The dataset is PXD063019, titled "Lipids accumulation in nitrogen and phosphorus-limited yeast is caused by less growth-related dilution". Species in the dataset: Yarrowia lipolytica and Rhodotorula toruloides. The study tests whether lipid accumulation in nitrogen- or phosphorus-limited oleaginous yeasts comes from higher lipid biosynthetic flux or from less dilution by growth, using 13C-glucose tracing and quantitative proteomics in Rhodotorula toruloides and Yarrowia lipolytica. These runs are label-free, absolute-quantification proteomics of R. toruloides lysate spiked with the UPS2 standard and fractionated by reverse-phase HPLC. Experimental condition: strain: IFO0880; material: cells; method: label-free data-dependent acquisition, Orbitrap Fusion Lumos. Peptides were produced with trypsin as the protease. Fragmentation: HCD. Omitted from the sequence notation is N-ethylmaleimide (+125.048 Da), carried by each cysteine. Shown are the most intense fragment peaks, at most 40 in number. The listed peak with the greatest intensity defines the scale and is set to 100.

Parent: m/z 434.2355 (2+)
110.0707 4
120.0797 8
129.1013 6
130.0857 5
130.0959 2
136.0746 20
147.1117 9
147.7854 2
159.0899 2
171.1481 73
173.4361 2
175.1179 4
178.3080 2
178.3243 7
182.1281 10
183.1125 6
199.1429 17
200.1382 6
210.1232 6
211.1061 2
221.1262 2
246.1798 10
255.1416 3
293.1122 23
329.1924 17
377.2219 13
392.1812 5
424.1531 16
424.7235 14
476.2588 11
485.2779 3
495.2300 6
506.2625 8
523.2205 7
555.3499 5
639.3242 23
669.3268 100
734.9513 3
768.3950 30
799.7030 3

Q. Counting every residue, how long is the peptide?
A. The peptide is 7 residues long.

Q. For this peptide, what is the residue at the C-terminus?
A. Lysine, symbol K.

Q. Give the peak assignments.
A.
669.3268,y5
171.1481,a2
768.3950,y6
293.1122,internal YE
136.0746,imm Y
199.1429,b2
424.1531,internal YEM
377.2219,y3
246.1798,y2
147.1117,y1
506.2625,y4
523.2205,internal VYEM
129.1013,y1-H2O
130.0857,y1-NH3
392.1812,internal VYE

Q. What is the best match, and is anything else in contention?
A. VVYEMVK 0.99